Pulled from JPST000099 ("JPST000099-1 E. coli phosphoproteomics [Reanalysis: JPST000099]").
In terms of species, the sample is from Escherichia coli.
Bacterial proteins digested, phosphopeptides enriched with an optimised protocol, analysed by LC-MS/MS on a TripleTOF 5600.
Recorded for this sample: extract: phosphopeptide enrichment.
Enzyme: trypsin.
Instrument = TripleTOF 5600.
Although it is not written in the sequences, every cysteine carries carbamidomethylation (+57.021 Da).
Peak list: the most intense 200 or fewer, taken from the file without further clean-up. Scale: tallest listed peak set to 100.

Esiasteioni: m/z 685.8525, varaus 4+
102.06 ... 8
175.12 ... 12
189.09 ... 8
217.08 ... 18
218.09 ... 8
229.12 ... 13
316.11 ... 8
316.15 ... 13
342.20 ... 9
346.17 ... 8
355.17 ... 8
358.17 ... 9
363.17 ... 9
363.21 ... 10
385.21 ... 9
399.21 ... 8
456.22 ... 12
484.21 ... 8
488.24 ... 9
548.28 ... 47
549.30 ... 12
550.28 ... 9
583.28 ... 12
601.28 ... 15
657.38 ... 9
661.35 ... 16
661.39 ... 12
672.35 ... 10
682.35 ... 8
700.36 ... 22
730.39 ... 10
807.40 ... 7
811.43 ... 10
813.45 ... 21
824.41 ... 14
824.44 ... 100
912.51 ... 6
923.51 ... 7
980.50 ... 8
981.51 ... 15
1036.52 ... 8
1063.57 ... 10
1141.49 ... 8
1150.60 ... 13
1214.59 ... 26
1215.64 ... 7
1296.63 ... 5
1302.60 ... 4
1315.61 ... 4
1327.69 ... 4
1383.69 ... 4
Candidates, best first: {"SEVVEGVIVEEGSVISM(ox)GVYIGQSTR": "99%"}
Mods: oxidation on M17
Calculated mass: 2739.3637 Da
Precursor error: +6.3 ppm
Matched intensity: 65%
Bond coverage: 14 of 25
Organism: Escherichia coli
Stretches of unproven order: S1-E2, V4-G6, E10-V14, S16-M17, G22-T25
Fragment annotation: 102.06: imm E | 175.12: y1 | 189.09: a2 | 217.08: b2 | 229.12: int(EV) | 316.11: int(EEG) | 316.15: b3 | 342.20: int(IVE) | 346.17: y3-NH3 | 385.21: int(VVEG) | 548.28: y5 | 583.28: b6-H2O | 601.28: b6 | 661.35: y6 | 672.35: a7 | 682.35: b7-H2O | 700.36: b7 | 807.40: y7-NH3 | 813.45: b8 | 824.44: y7 | 912.51: b9 | 923.51: y8 | 980.50: y9 | 1214.59: y11 | 1296.63: b13-H2O | 1327.69: y12